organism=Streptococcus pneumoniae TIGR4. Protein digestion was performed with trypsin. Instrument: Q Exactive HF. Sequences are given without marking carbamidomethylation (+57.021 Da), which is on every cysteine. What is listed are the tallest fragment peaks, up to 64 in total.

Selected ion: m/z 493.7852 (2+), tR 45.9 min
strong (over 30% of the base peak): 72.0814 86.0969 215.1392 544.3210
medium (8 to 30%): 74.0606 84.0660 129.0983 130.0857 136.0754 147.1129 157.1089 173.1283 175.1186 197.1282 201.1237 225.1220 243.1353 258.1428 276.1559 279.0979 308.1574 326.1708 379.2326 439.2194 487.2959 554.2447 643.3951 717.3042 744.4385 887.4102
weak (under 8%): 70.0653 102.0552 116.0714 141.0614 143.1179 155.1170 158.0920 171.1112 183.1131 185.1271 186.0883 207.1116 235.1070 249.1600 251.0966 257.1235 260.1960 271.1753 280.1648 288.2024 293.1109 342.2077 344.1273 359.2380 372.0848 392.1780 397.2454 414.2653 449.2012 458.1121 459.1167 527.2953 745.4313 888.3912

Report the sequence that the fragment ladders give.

With m/z 493.7852 and charge 2+, the precursor has a neutral mass of 985.556 Da.

y series, read from the C-terminus, beginning at water plus a proton (19.018):
y1 175.1186: +156.1008 = R
y2 288.2024: +113.0838 = L/I
y3 359.2380: +71.0356 = A
y4 487.2959: +128.0579 = Q
y5 544.3210: +57.0251 = G
y6 643.3951: +99.0741 = V
y7 744.4385: +101.0434 = T
From the last y ion to the whole peptide (MH+): 242.12 = perhaps E + L/I, or K + N (order unknown)

Result: [gap 242.12]TVGQALR, incomplete where a mass is shown. Any L could be I.

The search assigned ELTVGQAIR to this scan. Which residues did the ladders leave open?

- EL: calculated 242.127, observed 242.12
Total: 985.556 Da calculated, 985.556 Da from the precursor.

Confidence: 99%
Identified fragments:
imm V: 72.0814
y5: 544.3210
a2: 215.1392
imm L/I: 86.0969
TV-CO internal: 173.1283
y7: 744.4385
y1: 175.1186
b3-H2O: 326.1708
y1-H2O: 157.1089
y6: 643.3951
imm T: 74.0606
b2: 243.1353
b2-H2O: 225.1220
y4: 487.2959
TV internal: 201.1237
TVG internal: 258.1428
y5-NH3: 527.2953
y3: 359.2380
a1: 102.0552
GQA internal: 257.1235
y2: 288.2024
TV-H2O internal: 183.1131
y3-NH3: 342.2077
y2-NH3: 271.1753
AI internal: 185.1271
y1-NH3: 158.0920
GQ internal: 186.0883
Likely also present: VGLYDYEK/2 at m/z 493.75, with y1 147.1129, y2 276.1559, y3 439.2194, y4 554.2447, y5 717.3042, y7 887.4102